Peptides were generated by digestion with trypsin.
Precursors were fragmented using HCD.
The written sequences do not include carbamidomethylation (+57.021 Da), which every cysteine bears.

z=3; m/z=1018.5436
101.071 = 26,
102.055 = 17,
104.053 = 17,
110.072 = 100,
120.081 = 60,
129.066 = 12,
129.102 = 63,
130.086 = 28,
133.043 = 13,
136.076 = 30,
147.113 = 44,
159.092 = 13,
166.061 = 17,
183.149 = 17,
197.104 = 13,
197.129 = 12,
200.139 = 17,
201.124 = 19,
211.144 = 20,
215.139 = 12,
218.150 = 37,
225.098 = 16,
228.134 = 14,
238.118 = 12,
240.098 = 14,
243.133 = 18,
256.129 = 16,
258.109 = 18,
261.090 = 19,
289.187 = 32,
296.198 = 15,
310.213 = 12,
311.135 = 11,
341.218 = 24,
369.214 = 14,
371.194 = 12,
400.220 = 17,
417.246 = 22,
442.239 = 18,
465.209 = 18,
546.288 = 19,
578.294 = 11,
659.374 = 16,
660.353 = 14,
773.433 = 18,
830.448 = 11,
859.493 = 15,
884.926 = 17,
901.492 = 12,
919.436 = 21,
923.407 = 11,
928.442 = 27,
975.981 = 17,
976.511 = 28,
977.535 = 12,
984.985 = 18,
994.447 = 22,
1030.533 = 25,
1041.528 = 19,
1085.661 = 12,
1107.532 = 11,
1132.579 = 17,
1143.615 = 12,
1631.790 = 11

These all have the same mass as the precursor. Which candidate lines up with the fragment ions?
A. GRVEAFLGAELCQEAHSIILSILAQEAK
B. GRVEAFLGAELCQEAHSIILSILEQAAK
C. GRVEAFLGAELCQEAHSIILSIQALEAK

Candidate B: GRVEAFLGAELCQEAHSIILSILEQAAK. b and y ions matched to peaks: 18 for A, 20 for B and 17 for C.

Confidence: high, 99%
Labelled peaks:
imm. H	110.072
y1-H2O	129.102
imm. F	120.081
y1	147.113
y2	218.150
y3	289.187
y1-NH3	130.086
b17++	928.442
imm. Q	101.071
b10	1030.533
y4	417.246
b17-H2O++	919.436
b19++	1041.528
y2-NH3	201.124
y5	546.288
b7	773.433
int(EL)	243.133
int(QE)	258.109
b18++	984.985
b4	442.239
b18-H2O++	975.981
y4-NH3	400.220
b21-H2O++	1132.579
y2-H2O	200.139
b16++	884.926
imm. E	102.055
y6	659.374
int(HS)	225.098
y8	859.493
int(QE-H2O)	240.098
b6	660.353
imm. C(cam)	133.043
b2-NH3	197.104
b11	1143.615
b9	901.492
int(EL-CO)	215.139
int(LEQ)	371.194
int(GA)	129.066
y10	1085.661
b15	1631.790
b8	830.448